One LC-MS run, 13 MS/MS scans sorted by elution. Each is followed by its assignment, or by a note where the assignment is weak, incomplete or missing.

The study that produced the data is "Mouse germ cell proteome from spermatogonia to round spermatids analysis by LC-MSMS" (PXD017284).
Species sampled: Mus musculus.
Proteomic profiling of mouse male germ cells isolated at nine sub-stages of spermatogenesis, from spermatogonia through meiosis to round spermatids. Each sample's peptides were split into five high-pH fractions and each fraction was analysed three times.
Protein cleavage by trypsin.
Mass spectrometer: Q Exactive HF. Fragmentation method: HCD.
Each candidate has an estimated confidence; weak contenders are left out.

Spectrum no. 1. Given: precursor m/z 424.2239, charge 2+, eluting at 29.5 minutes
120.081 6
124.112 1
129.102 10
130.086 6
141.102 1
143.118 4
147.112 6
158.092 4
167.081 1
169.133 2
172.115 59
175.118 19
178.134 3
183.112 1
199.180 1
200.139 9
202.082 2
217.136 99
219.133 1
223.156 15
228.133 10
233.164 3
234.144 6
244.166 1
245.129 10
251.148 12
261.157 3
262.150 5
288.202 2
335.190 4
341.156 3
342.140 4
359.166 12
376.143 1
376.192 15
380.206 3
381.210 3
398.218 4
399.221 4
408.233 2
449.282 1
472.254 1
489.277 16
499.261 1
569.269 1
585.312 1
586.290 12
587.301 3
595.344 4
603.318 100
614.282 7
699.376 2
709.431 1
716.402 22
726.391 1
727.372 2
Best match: MGGLLNSR 90%; MAGVGAVSR 5%
Peaks accounted for, taking the likeliest candidate:
120.081 6 n/a
124.112 1 n/a
129.102 10 n/a
130.086 6 n/a
141.102 1 n/a
143.118 4 n/a
147.112 6 n/a
158.092 4 y1-NH3
167.081 1 n/a
169.133 2 n/a
172.115 59 n/a
175.118 19 y1
178.134 3 n/a
183.112 1 n/a
199.180 1 n/a
200.139 9 n/a
202.082 2 n/a
217.136 99 n/a
219.133 1 n/a
223.156 15 n/a
228.133 10 internal GGL
233.164 3 n/a
234.144 6 n/a
244.166 1 n/a
245.129 10 n/a
251.148 12 n/a
261.157 3 n/a
262.150 5 y2
288.202 2 n/a
335.190 4 n/a
341.156 3 n/a
342.140 4 n/a
359.166 12 y3-NH3
376.143 1 n/a
376.192 15 y3
380.206 3 n/a
381.210 3 n/a
398.218 4 n/a
399.221 4 n/a
408.233 2 n/a
449.282 1 n/a
472.254 1 b5
489.277 16 y4
499.261 1 n/a
569.269 1 b6-NH3
585.312 1 n/a
586.290 12 n/a
587.301 3 n/a
595.344 4 n/a
603.318 100 n/a
614.282 7 n/a
699.376 2 y7-NH3
709.431 1 n/a
716.402 22 y7
726.391 1 n/a
727.372 2 n/a

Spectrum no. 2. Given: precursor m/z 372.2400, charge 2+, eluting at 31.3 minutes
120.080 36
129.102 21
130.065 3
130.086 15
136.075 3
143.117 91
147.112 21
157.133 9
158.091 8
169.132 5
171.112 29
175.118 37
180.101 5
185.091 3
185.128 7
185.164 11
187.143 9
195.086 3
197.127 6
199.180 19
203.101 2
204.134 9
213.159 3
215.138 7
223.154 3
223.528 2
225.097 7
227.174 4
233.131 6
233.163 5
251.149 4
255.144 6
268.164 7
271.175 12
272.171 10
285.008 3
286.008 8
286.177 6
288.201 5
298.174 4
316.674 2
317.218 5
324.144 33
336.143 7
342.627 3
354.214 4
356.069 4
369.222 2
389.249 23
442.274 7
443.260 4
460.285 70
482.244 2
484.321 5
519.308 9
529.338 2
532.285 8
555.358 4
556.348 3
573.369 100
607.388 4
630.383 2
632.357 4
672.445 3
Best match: AVIATLR 99%
Peaks accounted for:
120.080 36 n/a
129.102 21 n/a
130.065 3 n/a
130.086 15 n/a
136.075 3 n/a
143.117 91 a2
147.112 21 n/a
157.133 9 internal IA-CO
158.091 8 y1-NH3
169.132 5 n/a
171.112 29 b2
175.118 37 y1
180.101 5 n/a
185.091 3 n/a
185.128 7 internal IA
185.164 11 internal VI-CO
187.143 9 internal TL-CO
195.086 3 n/a
197.127 6 internal TL-H2O
199.180 19 n/a
203.101 2 n/a
204.134 9 n/a
213.159 3 internal VI
215.138 7 internal TL
223.154 3 n/a
223.528 2 n/a
225.097 7 n/a
227.174 4 n/a
233.131 6 n/a
233.163 5 n/a
251.149 4 n/a
255.144 6 n/a
268.164 7 internal IAT-H2O
271.175 12 y2-NH3
272.171 10 n/a
285.008 3 n/a
286.008 8 n/a
286.177 6 internal IAT
288.201 5 y2
298.174 4 n/a
316.674 2 n/a
317.218 5 n/a
324.144 33 n/a
336.143 7 n/a
342.627 3 n/a
354.214 4 n/a
356.069 4 n/a
369.222 2 n/a
389.249 23 y3
442.274 7 y4-H2O
443.260 4 y4-NH3
460.285 70 y4
482.244 2 n/a
484.321 5 n/a
519.308 9 n/a
529.338 2 n/a
532.285 8 n/a
555.358 4 y5-H2O
556.348 3 n/a
573.369 100 y5
607.388 4 n/a
630.383 2 n/a
632.357 4 n/a
672.445 3 n/a

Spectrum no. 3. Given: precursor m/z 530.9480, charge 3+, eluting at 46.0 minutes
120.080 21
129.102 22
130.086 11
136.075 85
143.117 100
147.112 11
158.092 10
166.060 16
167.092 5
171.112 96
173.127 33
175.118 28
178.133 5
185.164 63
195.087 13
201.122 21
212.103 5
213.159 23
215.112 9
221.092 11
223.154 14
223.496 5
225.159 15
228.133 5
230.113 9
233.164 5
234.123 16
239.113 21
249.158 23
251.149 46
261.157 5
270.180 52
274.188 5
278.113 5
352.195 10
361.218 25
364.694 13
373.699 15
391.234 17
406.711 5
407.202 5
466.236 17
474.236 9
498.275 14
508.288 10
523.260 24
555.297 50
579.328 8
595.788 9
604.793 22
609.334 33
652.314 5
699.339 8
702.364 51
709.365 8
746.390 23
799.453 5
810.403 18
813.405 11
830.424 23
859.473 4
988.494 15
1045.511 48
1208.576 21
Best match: AVVIYGGTQFGHSVR 99%
Peaks accounted for:
120.080 21 imm. F
129.102 22 n/a
130.086 11 n/a
136.075 85 imm. Y
143.117 100 a2
147.112 11 n/a
158.092 10 y1-NH3
166.060 16 n/a
167.092 5 internal GH-CO
171.112 96 b2
173.127 33 n/a
175.118 28 y1
178.133 5 n/a
185.164 63 internal VI-CO
195.087 13 internal GH
201.122 21 n/a
212.103 5 internal TQ-H2O
213.159 23 internal VI
215.112 9 n/a
221.092 11 internal YG
223.154 14 n/a
223.496 5 n/a
225.159 15 n/a
228.133 5 n/a
230.113 9 internal TQ
233.164 5 n/a
234.123 16 n/a
239.113 21 n/a
249.158 23 n/a
251.149 46 n/a
261.157 5 n/a
270.180 52 b3
274.188 5 y2
278.113 5 internal YGG
352.195 10 n/a
361.218 25 y3
364.694 13 n/a
373.699 15 n/a
391.234 17 n/a
406.711 5 y7-H2O(2+)
407.202 5 y7-NH3(2+)
466.236 17 y8(2+)
474.236 9 n/a
498.275 14 y4
508.288 10 n/a
523.260 24 y10(2+)
555.297 50 y5
579.328 8 n/a
595.788 9 y11-H2O(2+)
604.793 22 y11(2+)
609.334 33 n/a
652.314 5 n/a
699.339 8 n/a
702.364 51 y6
709.365 8 n/a
746.390 23 n/a
799.453 5 n/a
810.403 18 n/a
813.405 11 n/a
830.424 23 y7
859.473 4 n/a
988.494 15 y9
1045.511 48 y10
1208.576 21 y11

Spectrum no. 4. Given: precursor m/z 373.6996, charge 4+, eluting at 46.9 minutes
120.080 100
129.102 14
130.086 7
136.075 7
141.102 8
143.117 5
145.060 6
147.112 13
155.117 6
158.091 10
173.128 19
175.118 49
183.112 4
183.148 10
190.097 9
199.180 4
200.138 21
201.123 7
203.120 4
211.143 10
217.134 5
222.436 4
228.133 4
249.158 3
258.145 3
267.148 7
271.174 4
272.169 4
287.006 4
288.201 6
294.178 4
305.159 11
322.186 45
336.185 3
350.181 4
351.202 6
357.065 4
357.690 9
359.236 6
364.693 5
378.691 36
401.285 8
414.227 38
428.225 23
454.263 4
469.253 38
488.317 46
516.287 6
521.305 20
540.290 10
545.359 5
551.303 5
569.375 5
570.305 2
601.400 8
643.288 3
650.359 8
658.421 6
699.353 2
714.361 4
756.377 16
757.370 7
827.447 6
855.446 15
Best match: IYRHEGVPAFFR 99%
Peaks accounted for:
120.080 100 imm. F
129.102 14 n/a
130.086 7 n/a
136.075 7 imm. Y
141.102 8 n/a
143.117 5 n/a
145.060 6 n/a
147.112 13 n/a
155.117 6 n/a
158.091 10 y1-NH3
173.128 19 n/a
175.118 49 y1
183.112 4 n/a
183.148 10 n/a
190.097 9 n/a
199.180 4 n/a
200.138 21 n/a
201.123 7 n/a
203.120 4 n/a
211.143 10 n/a
217.134 5 b3(2+)
222.436 4 n/a
228.133 4 n/a
249.158 3 a2
258.145 3 n/a
267.148 7 n/a
271.174 4 n/a
272.169 4 n/a
287.006 4 n/a
288.201 6 n/a
294.178 4 n/a
305.159 11 y2-NH3
322.186 45 y2
336.185 3 n/a
350.181 4 b5(2+)
351.202 6 n/a
357.065 4 n/a
357.690 9 n/a
359.236 6 n/a
364.693 5 n/a
378.691 36 b6(2+)
401.285 8 n/a
414.227 38 n/a
428.225 23 b7(2+)
454.263 4 n/a
469.253 38 y3
488.317 46 n/a
516.287 6 n/a
521.305 20 n/a
540.290 10 y4
545.359 5 n/a
551.303 5 n/a
569.375 5 n/a
570.305 2 n/a
601.400 8 n/a
643.288 3 n/a
650.359 8 n/a
658.421 6 n/a
699.353 2 b5
714.361 4 n/a
756.377 16 b6
757.370 7 n/a
827.447 6 a7
855.446 15 b7

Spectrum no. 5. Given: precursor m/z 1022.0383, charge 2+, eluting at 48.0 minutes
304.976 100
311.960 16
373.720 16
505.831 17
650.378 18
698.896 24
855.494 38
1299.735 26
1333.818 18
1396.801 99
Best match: MSATQQPPPHIPVQVVGTR 60%
Peaks accounted for:
304.976 100 n/a
311.960 16 n/a
373.720 16 n/a
505.831 17 n/a
650.378 18 y12(2+)
698.896 24 y13(2+)
855.494 38 y8
1299.735 26 y12
1333.818 18 n/a
1396.801 99 y13

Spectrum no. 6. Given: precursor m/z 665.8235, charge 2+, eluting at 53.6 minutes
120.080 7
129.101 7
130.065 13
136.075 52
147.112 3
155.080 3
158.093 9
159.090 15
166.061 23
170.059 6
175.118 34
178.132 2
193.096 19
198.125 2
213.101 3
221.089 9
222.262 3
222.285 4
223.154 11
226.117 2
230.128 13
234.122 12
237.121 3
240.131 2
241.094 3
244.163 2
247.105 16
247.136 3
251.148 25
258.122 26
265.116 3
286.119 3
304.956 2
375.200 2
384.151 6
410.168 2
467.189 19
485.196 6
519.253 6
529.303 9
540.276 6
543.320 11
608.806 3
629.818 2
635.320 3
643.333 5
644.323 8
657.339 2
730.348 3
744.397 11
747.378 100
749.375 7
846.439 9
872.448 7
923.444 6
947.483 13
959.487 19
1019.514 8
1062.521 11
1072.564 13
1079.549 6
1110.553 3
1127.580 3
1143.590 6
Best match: GYYTVPGMVSTR 90%
Peaks accounted for:
120.080 7 n/a
129.101 7 n/a
130.065 13 n/a
136.075 52 imm. Y
147.112 3 n/a
155.080 3 internal PG
158.093 9 y1-NH3
159.090 15 n/a
166.061 23 n/a
170.059 6 n/a
175.118 34 y1
178.132 2 n/a
193.096 19 a2
198.125 2 n/a
213.101 3 n/a
221.089 9 b2
222.262 3 n/a
222.285 4 n/a
223.154 11 n/a
226.117 2 n/a
230.128 13 n/a
234.122 12 n/a
237.121 3 internal YT-CO
240.131 2 n/a
241.094 3 n/a
244.163 2 n/a
247.105 16 internal YT-H2O
247.136 3 n/a
251.148 25 n/a
258.122 26 n/a
265.116 3 internal YT
286.119 3 internal PGM
304.956 2 n/a
375.200 2 n/a
384.151 6 b3
410.168 2 n/a
467.189 19 b4-H2O
485.196 6 b4
519.253 6 n/a
529.303 9 n/a
540.276 6 n/a
543.320 11 n/a
608.806 3 n/a
629.818 2 n/a
635.320 3 n/a
643.333 5 n/a
644.323 8 n/a
657.339 2 n/a
730.348 3 y7-NH3
744.397 11 n/a
747.378 100 y7
749.375 7 n/a
846.439 9 y8
872.448 7 n/a
923.444 6 n/a
947.483 13 y9
959.487 19 n/a
1019.514 8 n/a
1062.521 11 n/a
1072.564 13 n/a
1079.549 6 n/a
1110.553 3 y10
1127.580 3 n/a
1143.590 6 n/a

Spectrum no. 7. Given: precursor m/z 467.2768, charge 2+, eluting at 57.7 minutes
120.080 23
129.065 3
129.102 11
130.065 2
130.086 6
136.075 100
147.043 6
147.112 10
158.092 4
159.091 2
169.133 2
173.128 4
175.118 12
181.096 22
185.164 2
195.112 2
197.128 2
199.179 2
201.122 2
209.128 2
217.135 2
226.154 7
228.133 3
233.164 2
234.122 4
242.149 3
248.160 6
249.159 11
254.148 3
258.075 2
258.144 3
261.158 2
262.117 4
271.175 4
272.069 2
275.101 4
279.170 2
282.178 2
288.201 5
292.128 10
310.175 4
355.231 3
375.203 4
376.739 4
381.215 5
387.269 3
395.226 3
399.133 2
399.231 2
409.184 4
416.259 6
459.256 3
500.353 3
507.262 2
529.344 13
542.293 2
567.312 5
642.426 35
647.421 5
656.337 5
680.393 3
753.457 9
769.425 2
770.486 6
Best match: YQLLQLR 90%
Peaks accounted for:
120.080 23 n/a
129.065 3 n/a
129.102 11 n/a
130.065 2 n/a
130.086 6 n/a
136.075 100 imm. Y
147.043 6 n/a
147.112 10 n/a
158.092 4 y1-NH3
159.091 2 n/a
169.133 2 n/a
173.128 4 n/a
175.118 12 y1
181.096 22 n/a
185.164 2 n/a
195.112 2 n/a
197.128 2 n/a
199.179 2 n/a
201.122 2 n/a
209.128 2 n/a
217.135 2 n/a
226.154 7 n/a
228.133 3 n/a
233.164 2 n/a
234.122 4 n/a
242.149 3 internal QL
248.160 6 n/a
249.159 11 n/a
254.148 3 n/a
258.075 2 n/a
258.144 3 n/a
261.158 2 n/a
262.117 4 n/a
271.175 4 y2-NH3
272.069 2 n/a
275.101 4 b2-NH3
279.170 2 n/a
282.178 2 n/a
288.201 5 y2
292.128 10 b2
310.175 4 n/a
355.231 3 internal QLL
375.203 4 n/a
376.739 4 n/a
381.215 5 n/a
387.269 3 n/a
395.226 3 n/a
399.133 2 n/a
399.231 2 y3-NH3
409.184 4 n/a
416.259 6 y3
459.256 3 n/a
500.353 3 n/a
507.262 2 n/a
529.344 13 y4
542.293 2 n/a
567.312 5 n/a
642.426 35 y5
647.421 5 n/a
656.337 5 n/a
680.393 3 n/a
753.457 9 y6-NH3
769.425 2 n/a
770.486 6 y6

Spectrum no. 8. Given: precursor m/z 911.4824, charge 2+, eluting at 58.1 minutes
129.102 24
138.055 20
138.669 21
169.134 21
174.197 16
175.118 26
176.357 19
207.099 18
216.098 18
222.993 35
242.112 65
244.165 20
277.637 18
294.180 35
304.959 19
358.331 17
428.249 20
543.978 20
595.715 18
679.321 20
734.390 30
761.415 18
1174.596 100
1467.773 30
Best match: SGPLPPVPMGGAPPPPTPR 90%
Peaks accounted for:
129.102 24 n/a
138.055 20 n/a
138.669 21 n/a
169.134 21 n/a
174.197 16 n/a
175.118 26 y1
176.357 19 n/a
207.099 18 n/a
216.098 18 n/a
222.993 35 n/a
242.112 65 b3
244.165 20 n/a
277.637 18 n/a
294.180 35 internal PPV
304.959 19 n/a
358.331 17 n/a
428.249 20 n/a
543.978 20 n/a
595.715 18 n/a
679.321 20 n/a
734.390 30 y15(2+)
761.415 18 n/a
1174.596 100 y12
1467.773 30 y15

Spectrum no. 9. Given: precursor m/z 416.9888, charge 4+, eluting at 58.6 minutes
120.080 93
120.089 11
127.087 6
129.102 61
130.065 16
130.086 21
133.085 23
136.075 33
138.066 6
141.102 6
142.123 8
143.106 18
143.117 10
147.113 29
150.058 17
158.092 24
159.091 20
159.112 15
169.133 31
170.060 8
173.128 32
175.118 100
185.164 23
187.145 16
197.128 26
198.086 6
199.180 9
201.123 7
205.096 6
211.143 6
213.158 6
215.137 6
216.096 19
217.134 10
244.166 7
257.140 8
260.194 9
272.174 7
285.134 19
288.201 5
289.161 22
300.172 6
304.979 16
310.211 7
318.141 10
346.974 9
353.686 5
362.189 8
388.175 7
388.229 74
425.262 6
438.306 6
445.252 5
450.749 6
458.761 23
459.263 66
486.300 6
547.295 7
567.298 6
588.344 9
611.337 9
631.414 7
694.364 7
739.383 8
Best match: KIDQHTLLQSIVNR 90%
Peaks accounted for:
120.080 93 n/a
120.089 11 n/a
127.087 6 n/a
129.102 61 n/a
130.065 16 n/a
130.086 21 n/a
133.085 23 n/a
136.075 33 n/a
138.066 6 n/a
141.102 6 n/a
142.123 8 n/a
143.106 18 n/a
143.117 10 n/a
147.113 29 n/a
150.058 17 n/a
158.092 24 y1-NH3
159.091 20 n/a
159.112 15 n/a
169.133 31 n/a
170.060 8 n/a
173.128 32 n/a
175.118 100 y1
185.164 23 n/a
187.145 16 n/a
197.128 26 n/a
198.086 6 n/a
199.180 9 n/a
201.123 7 n/a
205.096 6 n/a
211.143 6 n/a
213.158 6 n/a
215.137 6 n/a
216.096 19 n/a
217.134 10 n/a
244.166 7 n/a
257.140 8 n/a
260.194 9 n/a
272.174 7 n/a
285.134 19 n/a
288.201 5 n/a
289.161 22 y2
300.172 6 n/a
304.979 16 n/a
310.211 7 n/a
318.141 10 n/a
346.974 9 n/a
353.686 5 n/a
362.189 8 b6(2+)
388.175 7 n/a
388.229 74 y3
425.262 6 n/a
438.306 6 n/a
445.252 5 n/a
450.749 6 n/a
458.761 23 n/a
459.263 66 n/a
486.300 6 n/a
547.295 7 n/a
567.298 6 n/a
588.344 9 y5
611.337 9 n/a
631.414 7 n/a
694.364 7 n/a
739.383 8 n/a

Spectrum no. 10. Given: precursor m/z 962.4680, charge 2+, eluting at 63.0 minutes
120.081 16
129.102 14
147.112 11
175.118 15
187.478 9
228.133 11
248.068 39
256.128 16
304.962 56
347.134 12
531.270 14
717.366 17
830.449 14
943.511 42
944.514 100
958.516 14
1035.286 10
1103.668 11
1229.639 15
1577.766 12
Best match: SC[+57.0215]VYGQTAVQLSVGPMAR 90%
Peaks accounted for:
120.081 16 n/a
129.102 14 n/a
147.112 11 n/a
175.118 15 y1
187.478 9 n/a
228.133 11 n/a
248.068 39 b2
256.128 16 n/a
304.962 56 n/a
347.134 12 b3
531.270 14 y5
717.366 17 y7
830.449 14 y8
943.511 42 n/a
944.514 100 n/a
958.516 14 y9
1035.286 10 n/a
1103.668 11 n/a
1229.639 15 y12
1577.766 12 n/a

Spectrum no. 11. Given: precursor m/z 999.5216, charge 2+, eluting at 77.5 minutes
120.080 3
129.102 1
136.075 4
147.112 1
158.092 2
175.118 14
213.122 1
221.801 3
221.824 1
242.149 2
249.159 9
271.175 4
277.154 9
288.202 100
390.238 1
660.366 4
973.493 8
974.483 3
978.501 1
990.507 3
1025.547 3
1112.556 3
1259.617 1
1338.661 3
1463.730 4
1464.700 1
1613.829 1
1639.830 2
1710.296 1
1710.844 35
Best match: YILQGFFRPSETVGDLR 90%
Peaks accounted for:
120.080 3 imm. F
129.102 1 n/a
136.075 4 imm. Y
147.112 1 n/a
158.092 2 y1-NH3
175.118 14 y1
213.122 1 n/a
221.801 3 n/a
221.824 1 n/a
242.149 2 internal LQ
249.159 9 a2
271.175 4 y2-NH3
277.154 9 b2
288.202 100 y2
390.238 1 b3
660.366 4 y6
973.493 8 y9
974.483 3 n/a
978.501 1 n/a
990.507 3 prec-H2O(2+)
1025.547 3 b8
1112.556 3 y10-NH3
1259.617 1 n/a
1338.661 3 n/a
1463.730 4 y13-NH3
1464.700 1 n/a
1613.829 1 n/a
1639.830 2 n/a
1710.296 1 n/a
1710.844 35 b15

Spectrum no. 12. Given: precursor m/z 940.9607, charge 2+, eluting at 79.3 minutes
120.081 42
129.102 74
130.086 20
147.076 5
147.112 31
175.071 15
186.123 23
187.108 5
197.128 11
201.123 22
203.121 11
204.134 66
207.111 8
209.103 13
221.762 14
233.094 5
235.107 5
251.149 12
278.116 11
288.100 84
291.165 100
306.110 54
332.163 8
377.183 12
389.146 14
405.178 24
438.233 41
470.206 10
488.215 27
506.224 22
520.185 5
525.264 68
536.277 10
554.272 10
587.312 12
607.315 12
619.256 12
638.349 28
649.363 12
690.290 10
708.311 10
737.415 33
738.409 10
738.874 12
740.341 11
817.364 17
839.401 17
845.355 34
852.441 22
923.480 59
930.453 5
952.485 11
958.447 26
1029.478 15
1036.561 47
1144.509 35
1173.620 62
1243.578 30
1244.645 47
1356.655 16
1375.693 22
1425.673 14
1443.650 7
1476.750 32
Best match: SSMVTMAHLADVLSFSGK 99%
Peaks accounted for:
120.081 42 imm. F
129.102 74 y1-H2O
130.086 20 y1-NH3
147.076 5 a2
147.112 31 y1
175.071 15 b2
186.123 23 y2-H2O
187.108 5 y2-NH3
197.128 11 n/a
201.123 22 internal VT
203.121 11 n/a
204.134 66 y2
207.111 8 internal SF-CO
209.103 13 internal AH
221.762 14 n/a
233.094 5 internal TM
235.107 5 internal SF
251.149 12 internal HL
278.116 11 a3
288.100 84 b3-H2O
291.165 100 y3
306.110 54 b3
332.163 8 internal MVT
377.183 12 a4
389.146 14 n/a
405.178 24 b4
438.233 41 y4
470.206 10 n/a
488.215 27 b5-H2O
506.224 22 b5
520.185 5 n/a
525.264 68 y5
536.277 10 n/a
554.272 10 n/a
587.312 12 y11(2+)
607.315 12 n/a
619.256 12 b6-H2O
638.349 28 y6
649.363 12 n/a
690.290 10 b7-H2O
708.311 10 b7
737.415 33 y7
738.409 10 n/a
738.874 12 y14(2+)
740.341 11 n/a
817.364 17 a8
839.401 17 b16(2+)
845.355 34 b8
852.441 22 y8
923.480 59 y9
930.453 5 a9
952.485 11 n/a
958.447 26 b9
1029.478 15 b10
1036.561 47 y10
1144.509 35 b11
1173.620 62 y11
1243.578 30 b12
1244.645 47 y12
1356.655 16 b13
1375.693 22 y13
1425.673 14 b14-H2O
1443.650 7 n/a
1476.750 32 y14

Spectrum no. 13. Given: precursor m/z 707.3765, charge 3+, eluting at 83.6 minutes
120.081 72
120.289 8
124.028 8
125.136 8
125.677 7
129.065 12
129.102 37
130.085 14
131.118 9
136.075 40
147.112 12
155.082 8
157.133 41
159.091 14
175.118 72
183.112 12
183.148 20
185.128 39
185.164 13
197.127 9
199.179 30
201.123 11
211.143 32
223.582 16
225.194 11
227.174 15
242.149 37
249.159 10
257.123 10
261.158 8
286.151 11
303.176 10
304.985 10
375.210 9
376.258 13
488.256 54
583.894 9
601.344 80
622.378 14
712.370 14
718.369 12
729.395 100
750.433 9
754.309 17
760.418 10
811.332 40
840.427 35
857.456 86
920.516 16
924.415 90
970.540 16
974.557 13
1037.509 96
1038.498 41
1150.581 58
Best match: [+42.0106]-MDLTNHGLILLQQLNAQR 99%
Peaks accounted for:
120.081 72 n/a
120.289 8 n/a
124.028 8 n/a
125.136 8 n/a
125.677 7 n/a
129.065 12 n/a
129.102 37 n/a
130.085 14 n/a
131.118 9 n/a
136.075 40 n/a
147.112 12 n/a
155.082 8 n/a
157.133 41 n/a
159.091 14 n/a
175.118 72 y1
183.112 12 n/a
183.148 20 n/a
185.128 39 n/a
185.164 13 n/a
197.127 9 n/a
199.179 30 internal LI-CO
201.123 11 n/a
211.143 32 n/a
223.582 16 n/a
225.194 11 n/a
227.174 15 internal LI
242.149 37 internal LQ
249.159 10 n/a
257.123 10 internal QQ
261.158 8 n/a
286.151 11 y2-NH3
303.176 10 y2
304.985 10 n/a
375.210 9 n/a
376.258 13 n/a
488.256 54 y4
583.894 9 n/a
601.344 80 y5
622.378 14 n/a
712.370 14 y6-NH3
718.369 12 n/a
729.395 100 y6
750.433 9 n/a
754.309 17 b6
760.418 10 n/a
811.332 40 b7
840.427 35 y7-NH3
857.456 86 y7
920.516 16 n/a
924.415 90 b8
970.540 16 y8
974.557 13 n/a
1037.509 96 b9
1038.498 41 n/a
1150.581 58 b10